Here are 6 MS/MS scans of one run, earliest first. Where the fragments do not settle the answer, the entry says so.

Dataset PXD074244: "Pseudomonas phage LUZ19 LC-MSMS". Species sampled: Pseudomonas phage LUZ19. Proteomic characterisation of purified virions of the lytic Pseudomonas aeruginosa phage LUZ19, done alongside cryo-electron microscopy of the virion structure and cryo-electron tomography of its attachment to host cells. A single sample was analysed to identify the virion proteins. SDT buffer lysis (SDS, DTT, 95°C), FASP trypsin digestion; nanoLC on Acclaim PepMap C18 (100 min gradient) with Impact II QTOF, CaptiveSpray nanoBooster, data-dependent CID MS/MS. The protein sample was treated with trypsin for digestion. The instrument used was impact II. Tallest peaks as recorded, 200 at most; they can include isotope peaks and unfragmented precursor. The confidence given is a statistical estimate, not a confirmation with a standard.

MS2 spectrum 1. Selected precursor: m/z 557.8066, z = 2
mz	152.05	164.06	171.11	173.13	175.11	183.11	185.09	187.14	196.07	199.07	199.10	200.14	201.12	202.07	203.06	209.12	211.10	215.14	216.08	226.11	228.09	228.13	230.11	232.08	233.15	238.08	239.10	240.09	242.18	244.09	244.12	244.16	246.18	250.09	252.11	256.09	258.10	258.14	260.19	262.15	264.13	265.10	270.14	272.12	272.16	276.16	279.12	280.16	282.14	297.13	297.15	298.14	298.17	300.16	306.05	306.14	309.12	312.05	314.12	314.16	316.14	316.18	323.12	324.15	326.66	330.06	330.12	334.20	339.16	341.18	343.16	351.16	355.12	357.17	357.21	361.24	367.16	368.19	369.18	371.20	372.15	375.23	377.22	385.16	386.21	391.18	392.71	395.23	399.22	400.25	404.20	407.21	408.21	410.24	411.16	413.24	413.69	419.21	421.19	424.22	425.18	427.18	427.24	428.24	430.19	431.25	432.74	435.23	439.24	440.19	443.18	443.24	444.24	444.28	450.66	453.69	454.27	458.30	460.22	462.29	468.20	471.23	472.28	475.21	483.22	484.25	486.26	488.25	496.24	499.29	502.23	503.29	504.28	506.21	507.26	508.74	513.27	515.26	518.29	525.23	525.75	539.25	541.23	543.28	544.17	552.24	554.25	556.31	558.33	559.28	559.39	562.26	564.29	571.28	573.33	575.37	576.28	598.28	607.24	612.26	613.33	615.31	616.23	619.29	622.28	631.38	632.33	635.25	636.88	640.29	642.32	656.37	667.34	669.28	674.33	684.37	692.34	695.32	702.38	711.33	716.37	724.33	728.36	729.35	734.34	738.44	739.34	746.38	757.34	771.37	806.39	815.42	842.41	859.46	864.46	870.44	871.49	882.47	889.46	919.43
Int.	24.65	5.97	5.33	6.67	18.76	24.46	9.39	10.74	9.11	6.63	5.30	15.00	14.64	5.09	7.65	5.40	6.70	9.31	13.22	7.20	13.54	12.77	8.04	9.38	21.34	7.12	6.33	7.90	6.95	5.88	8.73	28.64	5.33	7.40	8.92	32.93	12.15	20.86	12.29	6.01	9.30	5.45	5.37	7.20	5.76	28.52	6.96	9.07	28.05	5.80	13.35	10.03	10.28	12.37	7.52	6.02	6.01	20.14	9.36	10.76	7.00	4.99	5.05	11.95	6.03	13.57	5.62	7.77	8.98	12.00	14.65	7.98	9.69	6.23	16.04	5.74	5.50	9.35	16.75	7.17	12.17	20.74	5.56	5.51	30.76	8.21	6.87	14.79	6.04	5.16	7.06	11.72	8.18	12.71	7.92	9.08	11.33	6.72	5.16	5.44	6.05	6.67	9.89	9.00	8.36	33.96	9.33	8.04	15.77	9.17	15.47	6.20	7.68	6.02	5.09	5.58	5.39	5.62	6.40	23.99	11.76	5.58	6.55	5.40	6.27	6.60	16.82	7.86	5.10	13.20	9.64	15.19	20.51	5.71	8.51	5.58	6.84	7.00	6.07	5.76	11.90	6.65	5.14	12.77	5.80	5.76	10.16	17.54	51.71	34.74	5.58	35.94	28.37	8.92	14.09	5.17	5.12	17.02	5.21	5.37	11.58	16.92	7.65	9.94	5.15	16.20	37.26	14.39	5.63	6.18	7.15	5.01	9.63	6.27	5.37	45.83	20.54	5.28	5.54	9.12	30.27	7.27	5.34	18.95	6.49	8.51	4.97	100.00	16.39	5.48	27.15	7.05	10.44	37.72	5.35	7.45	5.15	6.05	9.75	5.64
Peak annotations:
233.15  y2
334.20  y3
431.25  y4
242.18  b2
357.21  b3
499.29  b5
684.37  b7
882.47  b9
215.14  y2-H2O
316.18  y3-H2O
413.24  y4-H2O
410.24  b4-H2O
667.34  b7-NH3
864.46  b9-H2O
432.74  b9-H2O 2+
656.37  a7
Likeliest peptide: IKDAAGQPTTL
Assignment confidence: fair
Measured neutral mass: 1113.599 Da

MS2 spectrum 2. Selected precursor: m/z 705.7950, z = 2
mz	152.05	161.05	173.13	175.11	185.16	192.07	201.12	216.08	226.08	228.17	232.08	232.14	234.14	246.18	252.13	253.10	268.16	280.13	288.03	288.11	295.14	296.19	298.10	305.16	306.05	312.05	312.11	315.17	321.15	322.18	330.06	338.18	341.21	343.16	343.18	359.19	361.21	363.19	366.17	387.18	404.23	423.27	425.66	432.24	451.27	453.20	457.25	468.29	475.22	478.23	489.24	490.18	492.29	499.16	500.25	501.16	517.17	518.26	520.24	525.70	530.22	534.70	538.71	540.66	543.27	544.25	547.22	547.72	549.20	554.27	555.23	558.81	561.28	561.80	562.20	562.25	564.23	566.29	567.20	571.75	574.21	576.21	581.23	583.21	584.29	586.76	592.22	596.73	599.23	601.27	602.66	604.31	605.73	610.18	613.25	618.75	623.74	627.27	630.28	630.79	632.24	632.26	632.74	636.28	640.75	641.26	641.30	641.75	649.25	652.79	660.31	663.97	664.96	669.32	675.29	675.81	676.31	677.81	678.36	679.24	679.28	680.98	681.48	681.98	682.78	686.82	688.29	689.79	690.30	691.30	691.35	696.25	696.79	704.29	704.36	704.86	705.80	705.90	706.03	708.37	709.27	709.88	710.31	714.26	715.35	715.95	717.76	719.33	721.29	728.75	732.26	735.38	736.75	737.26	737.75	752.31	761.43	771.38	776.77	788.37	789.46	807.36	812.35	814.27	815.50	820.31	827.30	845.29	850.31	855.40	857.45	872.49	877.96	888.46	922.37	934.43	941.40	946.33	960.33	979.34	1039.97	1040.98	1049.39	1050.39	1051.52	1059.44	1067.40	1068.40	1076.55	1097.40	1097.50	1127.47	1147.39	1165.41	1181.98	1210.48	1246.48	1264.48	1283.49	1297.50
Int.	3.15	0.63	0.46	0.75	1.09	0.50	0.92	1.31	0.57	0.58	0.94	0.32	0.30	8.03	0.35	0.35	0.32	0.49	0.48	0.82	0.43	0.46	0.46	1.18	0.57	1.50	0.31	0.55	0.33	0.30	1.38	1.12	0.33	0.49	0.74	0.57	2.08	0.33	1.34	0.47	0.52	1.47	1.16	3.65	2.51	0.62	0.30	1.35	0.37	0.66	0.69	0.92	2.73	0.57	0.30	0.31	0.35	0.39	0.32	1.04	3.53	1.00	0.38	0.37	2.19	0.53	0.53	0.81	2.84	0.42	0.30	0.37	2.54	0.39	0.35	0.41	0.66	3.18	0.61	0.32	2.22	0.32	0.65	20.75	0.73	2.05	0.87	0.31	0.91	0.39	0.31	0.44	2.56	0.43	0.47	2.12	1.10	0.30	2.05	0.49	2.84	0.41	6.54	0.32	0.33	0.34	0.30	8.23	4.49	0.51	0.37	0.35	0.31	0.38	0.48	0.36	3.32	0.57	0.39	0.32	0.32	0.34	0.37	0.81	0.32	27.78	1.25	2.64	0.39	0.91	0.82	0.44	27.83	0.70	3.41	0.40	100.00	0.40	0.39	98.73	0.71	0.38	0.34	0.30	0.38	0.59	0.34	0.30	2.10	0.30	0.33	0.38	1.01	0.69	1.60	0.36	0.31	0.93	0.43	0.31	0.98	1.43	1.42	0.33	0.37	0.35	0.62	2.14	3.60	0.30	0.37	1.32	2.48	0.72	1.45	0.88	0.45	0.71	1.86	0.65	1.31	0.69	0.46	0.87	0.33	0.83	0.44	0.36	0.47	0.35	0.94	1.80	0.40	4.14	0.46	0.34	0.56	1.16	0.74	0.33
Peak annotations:
246.18  y2
361.21  y3
432.24  y4
561.28  y5
676.31  y6
807.36  y7
960.33  y8
549.20  y9 2+
1210.48  y10
605.73  y10 2+
1297.50  y11
649.25  y11 2+
451.27  b4
850.31  b7
425.66  b7 2+
979.34  b8
490.18  b8 2+
1050.39  b9
525.70  b9 2+
1165.41  b10
583.21  b10 2+
1264.48  b11
632.74  b11 2+
543.27  y5-H2O
596.73  y10-H2O 2+
296.19  b3-H2O
574.21  b10-H2O 2+
623.74  b11-H2O 2+
423.27  a4
696.79  precursor-H2O 2+
705.80  precursor 2+
338.18  SLH internal
Likeliest peptide: ISLHDMDEADVK + a calcium ion in place of two protons (+37.947 Da) (site open)
Assignment confidence: good
Measured neutral mass: 1409.575 Da

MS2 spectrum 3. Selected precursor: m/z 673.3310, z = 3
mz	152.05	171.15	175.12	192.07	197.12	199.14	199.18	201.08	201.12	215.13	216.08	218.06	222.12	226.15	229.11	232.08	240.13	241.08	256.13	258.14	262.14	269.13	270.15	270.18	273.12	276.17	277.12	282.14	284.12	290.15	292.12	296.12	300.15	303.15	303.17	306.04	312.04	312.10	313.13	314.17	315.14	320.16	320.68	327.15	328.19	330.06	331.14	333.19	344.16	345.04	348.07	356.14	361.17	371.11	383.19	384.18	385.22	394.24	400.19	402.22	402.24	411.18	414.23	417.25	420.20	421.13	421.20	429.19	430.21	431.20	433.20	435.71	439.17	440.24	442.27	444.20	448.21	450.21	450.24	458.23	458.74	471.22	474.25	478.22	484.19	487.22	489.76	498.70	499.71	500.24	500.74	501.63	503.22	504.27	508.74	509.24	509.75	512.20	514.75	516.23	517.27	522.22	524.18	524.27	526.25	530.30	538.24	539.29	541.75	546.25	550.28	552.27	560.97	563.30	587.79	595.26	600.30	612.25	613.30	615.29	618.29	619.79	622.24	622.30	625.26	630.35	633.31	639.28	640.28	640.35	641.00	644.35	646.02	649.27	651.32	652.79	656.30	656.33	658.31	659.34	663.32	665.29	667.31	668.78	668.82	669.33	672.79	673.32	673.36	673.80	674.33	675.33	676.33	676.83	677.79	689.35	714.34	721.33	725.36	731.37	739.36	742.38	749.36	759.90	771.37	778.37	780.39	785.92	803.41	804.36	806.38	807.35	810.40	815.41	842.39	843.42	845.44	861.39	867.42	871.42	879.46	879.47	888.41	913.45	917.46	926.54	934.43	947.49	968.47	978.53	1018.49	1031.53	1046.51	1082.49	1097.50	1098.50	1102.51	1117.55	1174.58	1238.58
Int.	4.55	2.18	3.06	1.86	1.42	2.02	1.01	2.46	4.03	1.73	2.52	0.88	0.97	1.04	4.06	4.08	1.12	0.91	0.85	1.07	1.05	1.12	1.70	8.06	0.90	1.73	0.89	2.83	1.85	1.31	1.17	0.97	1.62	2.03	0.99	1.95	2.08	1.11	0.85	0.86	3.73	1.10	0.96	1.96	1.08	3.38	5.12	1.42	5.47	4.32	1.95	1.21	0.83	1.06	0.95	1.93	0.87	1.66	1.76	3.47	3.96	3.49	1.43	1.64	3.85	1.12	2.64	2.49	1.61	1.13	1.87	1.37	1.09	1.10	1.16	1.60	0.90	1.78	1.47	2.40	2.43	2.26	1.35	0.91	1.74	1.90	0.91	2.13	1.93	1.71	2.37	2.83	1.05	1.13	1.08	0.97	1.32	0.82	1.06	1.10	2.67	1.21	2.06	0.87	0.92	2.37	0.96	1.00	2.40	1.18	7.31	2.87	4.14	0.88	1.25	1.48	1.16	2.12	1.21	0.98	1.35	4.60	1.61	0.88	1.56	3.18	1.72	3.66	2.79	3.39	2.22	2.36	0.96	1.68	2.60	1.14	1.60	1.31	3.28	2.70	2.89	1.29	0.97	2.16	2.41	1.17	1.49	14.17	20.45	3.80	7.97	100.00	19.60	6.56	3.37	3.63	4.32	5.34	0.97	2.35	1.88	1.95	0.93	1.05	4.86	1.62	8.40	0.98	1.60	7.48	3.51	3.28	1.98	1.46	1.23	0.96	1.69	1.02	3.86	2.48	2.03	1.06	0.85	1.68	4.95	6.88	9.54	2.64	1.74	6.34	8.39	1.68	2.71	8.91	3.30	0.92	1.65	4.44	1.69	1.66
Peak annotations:
175.12  y1
303.17  y2
402.24  y3
270.15  y4 2+
640.35  y5
320.68  y5 2+
803.41  y6
458.74  y7 2+
1031.53  y8
867.42  y16 2+
400.19  b4
600.30  b6
888.41  b10
1102.51  b12
385.22  y3-NH3
450.24  y7-NH3 2+
320.16  b7-H2O 2+
435.71  b10-H2O 2+
913.45  b18-H2O 2+
Likeliest peptide: AGRN[Deamidated]LSGSGSVDLYTHVQR
Assignment confidence: tentative
Measured neutral mass: 2016.971 Da

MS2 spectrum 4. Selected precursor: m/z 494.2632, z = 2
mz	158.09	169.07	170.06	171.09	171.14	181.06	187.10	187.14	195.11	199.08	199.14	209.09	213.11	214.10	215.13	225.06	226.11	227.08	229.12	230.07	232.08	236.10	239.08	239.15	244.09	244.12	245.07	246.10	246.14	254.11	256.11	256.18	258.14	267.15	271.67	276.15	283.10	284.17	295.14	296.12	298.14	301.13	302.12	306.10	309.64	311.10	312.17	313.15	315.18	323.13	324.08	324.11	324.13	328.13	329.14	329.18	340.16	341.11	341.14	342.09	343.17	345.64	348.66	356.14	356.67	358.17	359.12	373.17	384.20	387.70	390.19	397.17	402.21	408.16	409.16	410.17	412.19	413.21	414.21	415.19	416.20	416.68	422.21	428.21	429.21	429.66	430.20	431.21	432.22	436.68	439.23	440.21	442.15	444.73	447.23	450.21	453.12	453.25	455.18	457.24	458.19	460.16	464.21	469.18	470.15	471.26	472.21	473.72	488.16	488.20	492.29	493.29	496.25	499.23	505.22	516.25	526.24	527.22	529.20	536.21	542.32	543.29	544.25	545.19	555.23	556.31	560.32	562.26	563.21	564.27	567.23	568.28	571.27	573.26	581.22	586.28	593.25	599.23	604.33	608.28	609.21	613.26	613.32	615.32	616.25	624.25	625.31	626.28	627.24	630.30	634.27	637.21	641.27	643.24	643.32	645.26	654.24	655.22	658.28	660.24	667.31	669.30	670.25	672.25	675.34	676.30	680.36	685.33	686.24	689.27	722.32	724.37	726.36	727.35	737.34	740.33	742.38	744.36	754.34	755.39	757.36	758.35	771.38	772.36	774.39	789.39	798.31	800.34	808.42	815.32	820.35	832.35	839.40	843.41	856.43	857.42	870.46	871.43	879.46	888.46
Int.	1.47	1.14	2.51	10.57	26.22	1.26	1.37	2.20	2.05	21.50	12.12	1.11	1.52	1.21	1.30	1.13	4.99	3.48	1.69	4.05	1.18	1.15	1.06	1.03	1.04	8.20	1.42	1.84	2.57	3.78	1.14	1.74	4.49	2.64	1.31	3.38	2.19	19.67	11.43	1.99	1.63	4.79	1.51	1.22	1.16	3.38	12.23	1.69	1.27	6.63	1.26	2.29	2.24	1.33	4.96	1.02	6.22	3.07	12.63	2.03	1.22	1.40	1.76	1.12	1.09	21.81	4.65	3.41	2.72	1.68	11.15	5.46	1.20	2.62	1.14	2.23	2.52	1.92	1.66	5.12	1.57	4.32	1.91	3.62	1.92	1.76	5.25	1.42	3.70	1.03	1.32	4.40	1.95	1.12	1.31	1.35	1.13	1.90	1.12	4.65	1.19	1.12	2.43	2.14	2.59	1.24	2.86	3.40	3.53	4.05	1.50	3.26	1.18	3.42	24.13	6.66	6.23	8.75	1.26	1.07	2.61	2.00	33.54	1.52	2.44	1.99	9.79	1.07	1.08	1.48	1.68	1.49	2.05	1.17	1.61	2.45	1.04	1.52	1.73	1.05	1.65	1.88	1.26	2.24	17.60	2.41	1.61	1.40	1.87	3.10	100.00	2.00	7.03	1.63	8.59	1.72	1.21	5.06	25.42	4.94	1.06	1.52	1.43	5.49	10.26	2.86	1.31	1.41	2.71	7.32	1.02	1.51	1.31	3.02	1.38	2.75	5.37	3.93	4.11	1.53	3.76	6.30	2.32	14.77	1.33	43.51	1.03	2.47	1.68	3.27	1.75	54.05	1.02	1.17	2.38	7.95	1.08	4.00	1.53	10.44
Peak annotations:
246.14  y2
432.22  y3
560.32  y4
675.34  y5
789.39  y6
888.46  y7
444.73  y7 2+
199.14  b2
428.21  b4
556.31  b5
742.38  b6
856.43  b7
229.12  y2-NH3
414.21  y3-H2O
415.19  y3-NH3
543.29  y4-NH3
771.38  y6-H2O
772.36  y6-NH3
870.46  y7-H2O
871.43  y7-NH3
724.37  b6-H2O
839.40  b7-NH3
416.20  y3-NH3 isotope
429.21  b4 isotope
Likeliest peptide: VVNDKWNL
Assignment confidence: firm
PTMs: none
Elemental formula: C45H70N12O13
Measured neutral mass: 986.512 Da
Termini: one end was not made by the enzyme
Order taken from the database: none

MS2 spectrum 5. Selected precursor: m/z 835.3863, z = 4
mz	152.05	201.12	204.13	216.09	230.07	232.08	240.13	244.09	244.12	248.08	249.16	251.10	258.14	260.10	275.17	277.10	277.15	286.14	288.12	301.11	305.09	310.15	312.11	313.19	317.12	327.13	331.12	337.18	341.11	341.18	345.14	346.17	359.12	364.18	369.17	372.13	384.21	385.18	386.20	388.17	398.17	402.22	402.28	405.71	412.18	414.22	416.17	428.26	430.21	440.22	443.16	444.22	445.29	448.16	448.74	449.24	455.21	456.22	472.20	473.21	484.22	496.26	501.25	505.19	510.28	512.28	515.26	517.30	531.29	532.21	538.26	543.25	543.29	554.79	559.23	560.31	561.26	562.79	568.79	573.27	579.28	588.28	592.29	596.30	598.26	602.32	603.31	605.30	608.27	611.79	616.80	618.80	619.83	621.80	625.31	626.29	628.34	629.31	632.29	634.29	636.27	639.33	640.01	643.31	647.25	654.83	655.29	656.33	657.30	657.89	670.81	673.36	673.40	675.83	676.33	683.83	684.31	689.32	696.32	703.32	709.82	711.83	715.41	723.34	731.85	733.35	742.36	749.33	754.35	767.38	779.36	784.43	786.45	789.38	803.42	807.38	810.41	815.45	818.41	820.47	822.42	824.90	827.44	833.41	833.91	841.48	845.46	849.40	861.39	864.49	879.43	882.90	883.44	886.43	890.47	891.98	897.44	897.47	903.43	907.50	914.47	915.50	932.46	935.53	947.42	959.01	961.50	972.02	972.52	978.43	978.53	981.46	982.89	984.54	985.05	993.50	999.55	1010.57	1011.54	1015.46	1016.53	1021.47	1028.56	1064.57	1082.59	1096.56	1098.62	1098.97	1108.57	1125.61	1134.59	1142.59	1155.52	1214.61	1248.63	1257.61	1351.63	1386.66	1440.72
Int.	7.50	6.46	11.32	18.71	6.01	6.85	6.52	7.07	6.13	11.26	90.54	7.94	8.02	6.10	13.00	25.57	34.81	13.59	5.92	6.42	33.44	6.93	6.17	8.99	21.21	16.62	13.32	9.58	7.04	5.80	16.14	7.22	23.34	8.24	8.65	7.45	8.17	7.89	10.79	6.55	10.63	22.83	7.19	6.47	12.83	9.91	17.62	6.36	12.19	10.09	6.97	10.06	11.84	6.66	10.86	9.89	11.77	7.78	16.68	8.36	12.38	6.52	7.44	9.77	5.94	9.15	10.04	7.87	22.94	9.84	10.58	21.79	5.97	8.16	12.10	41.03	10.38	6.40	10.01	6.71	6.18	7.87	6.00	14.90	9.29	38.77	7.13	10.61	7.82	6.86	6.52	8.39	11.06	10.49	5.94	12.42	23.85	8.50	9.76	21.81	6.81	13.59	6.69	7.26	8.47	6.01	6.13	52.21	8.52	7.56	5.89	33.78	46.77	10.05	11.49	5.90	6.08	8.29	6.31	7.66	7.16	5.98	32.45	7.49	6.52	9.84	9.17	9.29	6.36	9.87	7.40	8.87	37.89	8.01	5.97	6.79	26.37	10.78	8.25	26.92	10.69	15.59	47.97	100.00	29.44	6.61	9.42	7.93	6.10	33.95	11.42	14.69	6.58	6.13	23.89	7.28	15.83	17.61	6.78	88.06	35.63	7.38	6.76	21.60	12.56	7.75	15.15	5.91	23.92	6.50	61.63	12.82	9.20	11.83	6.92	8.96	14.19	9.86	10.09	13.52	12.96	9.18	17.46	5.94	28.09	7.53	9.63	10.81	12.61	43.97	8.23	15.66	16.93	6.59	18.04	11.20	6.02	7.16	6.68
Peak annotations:
275.17  y2
531.29  y4
602.32  y5
715.41  y6
786.45  y7
1098.62  y10
731.85  y13 2+
882.90  y16 2+
947.42  y17 2+
1098.97  y20 2+
1155.52  y21 2+
849.40  y23 3+
1021.47  y28 3+
277.15  b2
364.18  b3
1142.59  b10
1257.61  b11
629.31  b11 2+
723.34  b13 2+
258.14  y2-NH3
386.20  y3-NH3
897.47  y8-NH3
1010.57  y9-NH3
346.17  b3-H2O
562.79  b10-H2O 2+
779.36  b14-NH3 2+
807.38  b15-H2O 2+
978.43  b18-H2O 2+
249.16  a2
310.15  ATH internal
313.19  ALQ internal
327.13  SQE-H2O internal
345.14  SQE internal
416.17  SQEA internal
456.22  AQQQ internal
Likeliest peptide: YLSQEATHVLDSTEGMNPNDALQALAQQQK, carrying a potassium ion in place of a proton (+37.956 Da) at an undetermined site
Assignment confidence: tentative
Measured neutral mass: 3337.516 Da

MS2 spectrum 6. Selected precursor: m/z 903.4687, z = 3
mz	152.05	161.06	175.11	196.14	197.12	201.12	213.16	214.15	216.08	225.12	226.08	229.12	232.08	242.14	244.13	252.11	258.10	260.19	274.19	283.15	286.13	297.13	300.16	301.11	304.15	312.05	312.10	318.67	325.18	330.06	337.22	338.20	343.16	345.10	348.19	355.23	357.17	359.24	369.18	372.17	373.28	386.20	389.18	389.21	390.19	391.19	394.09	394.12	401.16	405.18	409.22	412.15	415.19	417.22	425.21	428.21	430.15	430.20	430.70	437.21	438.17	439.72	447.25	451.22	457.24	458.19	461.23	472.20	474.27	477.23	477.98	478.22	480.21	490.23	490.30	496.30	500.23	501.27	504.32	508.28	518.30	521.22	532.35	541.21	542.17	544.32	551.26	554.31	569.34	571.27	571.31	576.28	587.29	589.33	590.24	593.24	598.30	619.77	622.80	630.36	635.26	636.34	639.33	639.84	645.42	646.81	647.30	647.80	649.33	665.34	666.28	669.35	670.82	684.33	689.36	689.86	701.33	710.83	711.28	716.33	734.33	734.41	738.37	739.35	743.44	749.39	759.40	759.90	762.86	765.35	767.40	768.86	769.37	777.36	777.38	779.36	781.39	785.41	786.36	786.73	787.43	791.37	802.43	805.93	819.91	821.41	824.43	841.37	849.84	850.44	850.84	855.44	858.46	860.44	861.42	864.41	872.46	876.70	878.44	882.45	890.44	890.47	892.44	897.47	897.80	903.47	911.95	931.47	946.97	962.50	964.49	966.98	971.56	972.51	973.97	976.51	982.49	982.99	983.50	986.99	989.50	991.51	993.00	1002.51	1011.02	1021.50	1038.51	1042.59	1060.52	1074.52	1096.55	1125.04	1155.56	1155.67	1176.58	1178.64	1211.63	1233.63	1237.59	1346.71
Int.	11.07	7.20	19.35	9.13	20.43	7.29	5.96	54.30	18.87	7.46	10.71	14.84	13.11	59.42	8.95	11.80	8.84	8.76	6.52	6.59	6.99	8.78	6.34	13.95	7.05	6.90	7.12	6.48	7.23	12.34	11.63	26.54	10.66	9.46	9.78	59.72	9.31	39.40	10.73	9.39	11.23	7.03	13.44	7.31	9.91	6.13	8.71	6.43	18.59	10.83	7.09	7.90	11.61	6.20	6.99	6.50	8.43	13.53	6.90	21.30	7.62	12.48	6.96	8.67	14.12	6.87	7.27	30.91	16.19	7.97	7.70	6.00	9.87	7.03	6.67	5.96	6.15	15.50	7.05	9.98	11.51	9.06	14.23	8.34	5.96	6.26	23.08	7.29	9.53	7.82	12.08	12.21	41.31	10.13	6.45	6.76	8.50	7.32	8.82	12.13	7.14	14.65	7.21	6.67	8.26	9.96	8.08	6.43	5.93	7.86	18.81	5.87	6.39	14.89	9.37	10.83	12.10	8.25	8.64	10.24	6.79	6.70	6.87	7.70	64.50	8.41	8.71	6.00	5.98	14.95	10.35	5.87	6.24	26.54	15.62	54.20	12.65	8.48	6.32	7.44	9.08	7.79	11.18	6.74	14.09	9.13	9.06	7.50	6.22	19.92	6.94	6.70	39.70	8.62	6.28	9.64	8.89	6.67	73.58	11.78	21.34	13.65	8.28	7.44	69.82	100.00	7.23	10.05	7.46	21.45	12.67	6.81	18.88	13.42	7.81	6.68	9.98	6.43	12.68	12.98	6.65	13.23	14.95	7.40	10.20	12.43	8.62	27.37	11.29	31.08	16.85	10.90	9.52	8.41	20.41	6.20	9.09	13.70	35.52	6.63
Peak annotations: none made
Likeliest peptide: no peptide assigned
Measured neutral mass: 2707.384 Da